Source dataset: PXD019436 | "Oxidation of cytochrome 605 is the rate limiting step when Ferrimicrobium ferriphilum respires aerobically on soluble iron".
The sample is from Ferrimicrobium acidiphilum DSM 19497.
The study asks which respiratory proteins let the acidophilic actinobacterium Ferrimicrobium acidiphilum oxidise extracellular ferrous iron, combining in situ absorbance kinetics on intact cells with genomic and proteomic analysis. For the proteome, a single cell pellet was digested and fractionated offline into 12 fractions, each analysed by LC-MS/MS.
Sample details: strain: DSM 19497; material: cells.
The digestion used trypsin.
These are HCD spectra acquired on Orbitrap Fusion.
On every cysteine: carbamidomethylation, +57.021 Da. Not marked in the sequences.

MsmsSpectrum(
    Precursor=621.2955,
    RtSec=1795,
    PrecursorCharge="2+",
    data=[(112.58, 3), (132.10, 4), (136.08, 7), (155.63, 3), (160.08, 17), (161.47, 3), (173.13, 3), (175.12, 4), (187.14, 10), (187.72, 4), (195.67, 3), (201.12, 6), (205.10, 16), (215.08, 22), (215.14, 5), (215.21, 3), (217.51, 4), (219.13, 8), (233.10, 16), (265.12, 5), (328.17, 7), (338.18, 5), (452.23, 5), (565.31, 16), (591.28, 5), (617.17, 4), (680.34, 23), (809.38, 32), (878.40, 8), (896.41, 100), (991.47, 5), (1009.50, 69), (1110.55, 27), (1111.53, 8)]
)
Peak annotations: y1 175.12; y2 338.18; y3 452.23; y4 565.31; y5 680.34; y6 809.38; y7 896.41; y8 1009.50; y9 1110.55; b2 233.10; y7-H2O 878.40; b2-H2O 215.08; b3-H2O 328.17; a2 205.10; int. LS-CO 173.13; int. TL-CO 187.14; int. LS 201.12; int. TL 215.14; Imm-Y 136.08
Top candidate: MTLSEDLNYR (0.99)
Elemental formula: C52H84N14O19S; Calculated monoisotopic mass: 1240.5758 Da; Mass error: +0.5 ppm; Share of listed intensity explained: 83%; Bond coverage: 9 of 9; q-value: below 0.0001; Protein match: Tyrosine--tRNA ligase (tyrS1, A0A0D8FRA5); Order not fixed by the main ion series: none